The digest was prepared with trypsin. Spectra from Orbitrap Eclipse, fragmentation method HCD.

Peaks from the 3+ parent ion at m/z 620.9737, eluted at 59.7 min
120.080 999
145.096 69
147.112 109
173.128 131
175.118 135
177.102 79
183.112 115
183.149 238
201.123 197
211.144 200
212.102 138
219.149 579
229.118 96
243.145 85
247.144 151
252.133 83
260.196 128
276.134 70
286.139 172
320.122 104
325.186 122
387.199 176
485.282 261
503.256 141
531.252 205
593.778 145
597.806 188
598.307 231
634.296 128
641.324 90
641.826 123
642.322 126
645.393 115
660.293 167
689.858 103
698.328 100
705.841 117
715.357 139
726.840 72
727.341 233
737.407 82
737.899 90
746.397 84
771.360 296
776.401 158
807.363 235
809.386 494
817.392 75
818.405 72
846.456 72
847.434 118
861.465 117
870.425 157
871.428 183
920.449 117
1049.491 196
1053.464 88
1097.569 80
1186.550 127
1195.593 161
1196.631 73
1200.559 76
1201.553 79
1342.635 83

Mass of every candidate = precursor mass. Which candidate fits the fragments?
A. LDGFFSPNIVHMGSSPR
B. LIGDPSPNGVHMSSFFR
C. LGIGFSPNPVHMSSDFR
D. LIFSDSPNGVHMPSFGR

Candidate A: LDGFFSPNIVHMGSSPR. The number of matched b and y ions is 11 for A, 1 for B, 1 for C and 2 for D.

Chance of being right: 0.99
Peak assignments: 120.080 [immonium F], 771.360 [y7], 598.307 [y11^2 iso1], 201.123 [a2], 597.806 [y11^2], 286.139 [b3], 870.425 [y8], 503.256 [y5], 175.118 [y1], 634.296 [y6], 642.322 [y12^2 iso2], 641.826 [y12^2 iso1], 325.186 [internal-PNI], 705.841 [y13-H2O^2], 320.122 [internal-DGF], 229.118 [b2], 641.324 [y12^2], 252.133 [y5^2], 1097.569 [y10]
Likely interfering peptide: FVFQGVHEIFEGSPDR [z=3] - 247.144 [b2], 387.199 [y3], 531.252 [y5], 660.293 [y6], 807.363 [y7], 920.449 [y8], 1049.491 [y9], 1186.550 [y10], 1342.635 [y12]